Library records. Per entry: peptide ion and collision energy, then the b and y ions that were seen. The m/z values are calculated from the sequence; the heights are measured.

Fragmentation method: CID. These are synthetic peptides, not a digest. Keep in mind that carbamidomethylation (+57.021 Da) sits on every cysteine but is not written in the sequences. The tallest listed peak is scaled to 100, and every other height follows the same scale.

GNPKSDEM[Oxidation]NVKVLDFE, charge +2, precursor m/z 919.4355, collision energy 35
m/z 269.124 (1) [b3];
m/z 295.129 (6) [y2];
m/z 397.219 (2) [b4];
m/z 410.156 (5) [y3];
m/z 438.182 (2) [b8^2];
m/z 482.261 (1) [y8^2];
m/z 484.251 (4) [b5];
m/z 495.203 (1) [b9^2];
m/z 523.240 (8) [y4];
m/z 544.737 (1) [b10^2];
m/z 599.278 (14) [b6];
m/z 608.785 (4) [b11^2];
m/z 620.300 (3) [y10^2];
m/z 622.308 (9) [y5];
m/z 658.319 (20) [b12^2];
m/z 677.813 (4) [y11^2];
m/z 714.861 (18) [b13^2];
m/z 721.329 (1) [y12^2];
m/z 728.321 (19) [b7];
m/z 750.403 (39) [y6];
m/z 772.375 (77) [b14^2];
m/z 785.377 (2) [y13^2];
m/z 833.903 (100) [y14^2];
m/z 845.909 (44) [b15^2];
m/z 849.472 (6) [y7];
m/z 875.356 (5) [b8];
m/z 963.515 (7) [y8];
m/z 989.399 (7) [b9];
m/z 1088.468 (41) [b10];
m/z 1110.550 (13) [y9];
m/z 1216.563 (21) [b11];
m/z 1239.593 (15) [y10];
m/z 1315.631 (14) [b12];
m/z 1354.620 (7) [y11];
m/z 1428.715 (4) [b13];
m/z 1441.651 (23) [y12];
m/z 1543.742 (3) [b14];
m/z 1569.746 (2) [y13];
m/z 1666.799 (1) [y14]

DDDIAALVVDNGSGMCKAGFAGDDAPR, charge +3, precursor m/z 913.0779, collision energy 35
m/z 272.172 (5) [y2];
m/z 343.209 (12) [y3];
m/z 346.088 (5) [b3];
m/z 351.164 (5) [y7^2];
m/z 453.209 (4) [y9^2];
m/z 458.236 (8) [y4];
m/z 459.172 (12) [b4];
m/z 530.209 (14) [b5];
m/z 552.775 (2) [y11^2];
m/z 573.263 (5) [y5];
m/z 601.246 (14) [b6];
m/z 630.284 (24) [y6];
m/z 632.791 (8) [y12^2];
m/z 698.311 (23) [y13^2];
m/z 701.321 (33) [y7];
m/z 714.330 (28) [b7];
m/z 726.822 (13) [y14^2];
m/z 770.338 (42) [y15^2];
m/z 798.848 (27) [y16^2];
m/z 813.399 (46) [b8];
m/z 848.390 (36) [y8];
m/z 855.870 (51) [y17^2];
m/z 881.393 (33) [b17^2];
m/z 905.411 (14) [y9];
m/z 916.911 (1) [b18^2];
m/z 945.422 (11) [b19^2];
m/z 962.917 (100) [y19^2];
m/z 976.448 (18) [y10];
m/z 1012.452 (70) [y20^2];
m/z 1018.956 (10) [b20^2];
m/z 1068.994 (30) [y21^2];
m/z 1104.512 (75) [y22^2];
m/z 1104.543 (75) [y11];
m/z 1140.031 (57) [y23^2];
m/z 1140.499 (37) [b23^2];
m/z 1141.537 (16) [b11];
m/z 1198.012 (18) [b24^2];
m/z 1198.559 (14) [b12];
m/z 1254.086 (13) [y25^2];
m/z 1264.574 (11) [y12];
m/z 1282.057 (15) [b26^2];
m/z 1285.591 (10) [b13];
m/z 1311.600 (6) [y26^2];
m/z 1342.612 (3) [b14];
m/z 1395.614 (5) [y13];
m/z 1452.636 (2) [y14];
m/z 1473.653 (3) [b15];
m/z 1761.778 (1) [b17];
m/z 1825.759 (1) [y18]

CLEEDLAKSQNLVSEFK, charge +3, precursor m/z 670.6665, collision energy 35
m/z 212.116 (1) [y3^2];
m/z 274.122 (8) [b2];
m/z 294.181 (6) [y2];
m/z 305.166 (1) [y5^2];
m/z 361.708 (1) [y6^2];
m/z 403.165 (7) [b3];
m/z 423.224 (1) [y3];
m/z 480.229 (1) [b8^2];
m/z 482.759 (1) [y8^2];
m/z 510.256 (8) [y4];
m/z 523.745 (1) [b9^2];
m/z 526.275 (3) [y9^2];
m/z 532.207 (4) [b4];
m/z 587.774 (3) [b10^2];
m/z 590.322 (6) [y10^2];
m/z 609.324 (12) [y5];
m/z 625.841 (12) [y11^2];
m/z 644.796 (3) [b11^2];
m/z 647.234 (4) [b5];
m/z 682.383 (11) [y12^2];
m/z 701.338 (4) [b12^2];
m/z 722.408 (4) [y6];
m/z 739.896 (17) [y13^2];
m/z 750.872 (2) [b13^2];
m/z 760.318 (3) [b6];
m/z 794.388 (1) [b14^2];
m/z 804.417 (32) [y14^2];
m/z 831.355 (5) [b7];
m/z 836.451 (8) [y7];
m/z 858.909 (1) [b15^2];
m/z 868.939 (100) [y15^2];
m/z 925.481 (5) [y16^2];
m/z 932.443 (1) [b16^2];
m/z 959.450 (1) [b8];
m/z 964.510 (2) [y8];
m/z 1046.482 (1) [b9];
m/z 1051.542 (5) [y9];
m/z 1174.541 (1) [b10];
m/z 1179.637 (1) [y10];
m/z 1250.674 (1) [y11];
m/z 1288.584 (1) [b11];
m/z 1363.758 (1) [y12];
m/z 1401.668 (1) [b12];
m/z 1478.785 (1) [y13];
m/z 1736.870 (1) [y15]